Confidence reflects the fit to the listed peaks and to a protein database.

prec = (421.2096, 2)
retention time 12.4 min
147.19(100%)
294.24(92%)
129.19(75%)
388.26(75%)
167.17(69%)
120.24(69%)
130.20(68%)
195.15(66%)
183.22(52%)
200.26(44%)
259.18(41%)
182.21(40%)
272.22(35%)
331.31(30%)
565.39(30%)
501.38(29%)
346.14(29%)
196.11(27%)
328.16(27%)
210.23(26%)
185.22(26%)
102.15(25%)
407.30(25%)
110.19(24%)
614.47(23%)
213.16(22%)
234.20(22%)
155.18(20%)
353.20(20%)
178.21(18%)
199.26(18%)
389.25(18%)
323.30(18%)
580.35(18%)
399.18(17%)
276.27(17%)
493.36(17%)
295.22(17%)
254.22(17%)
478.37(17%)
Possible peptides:
#1 EM(+15.99)SALFK: very high
Modified residues: oxidation on M2 | Calculated mass: 840.4051 Da | Error: -0.6 ppm | Share of listed intensity explained: 37% | Cleavages seen: 5 of 6 | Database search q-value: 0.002 | Protein match: Hexamerin 70a (Hex70a, A0A8U0WQF3) | Protein positions: 107-113 | Observed mass: 840.405 Da | Stretches of unproven order: E1-M2
Matched peaks:
147.19(100%) "y1+"
294.24(92%) "y2+"
129.19(75%) "y1-H2O+"
388.26(75%) "?"
167.17(69%) "?"
120.24(69%) "immonium F"
130.20(68%) "?"
195.15(66%) "?"
183.22(52%) "?"
200.26(44%) "?"
259.18(41%) "b2-H2O+"
182.21(40%) "?"
272.22(35%) "?"
331.31(30%) "?"
565.39(30%) "y5+"
501.38(29%) "?"
346.14(29%) "b3-H2O+"
196.11(27%) "?"
328.16(27%) "?"
210.23(26%) "?"
185.22(26%) "?"
102.15(25%) "a1+"
407.30(25%) "y3+"
110.19(24%) "?"
614.47(23%) "?"
213.16(22%) "?"
234.20(22%) "?"
155.18(20%) "?"
353.20(20%) "?"
178.21(18%) "?"
199.26(18%) "?"
389.25(18%) "?"
323.30(18%) "?"
580.35(18%) "?"
399.18(17%) "?"
276.27(17%) "y2-H2O+"
493.36(17%) "?"
295.22(17%) "?"
254.22(17%) "?"
478.37(17%) "y4+"

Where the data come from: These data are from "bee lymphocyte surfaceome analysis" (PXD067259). The sample originates from Apis mellifera. Protein digestion was performed with trypsin. The peptide ions were fragmented by HCD; the mass spectrometer was Orbitrap Exploris 240. Low-resolution MS/MS; allow 0.5 m/z on fragment masses.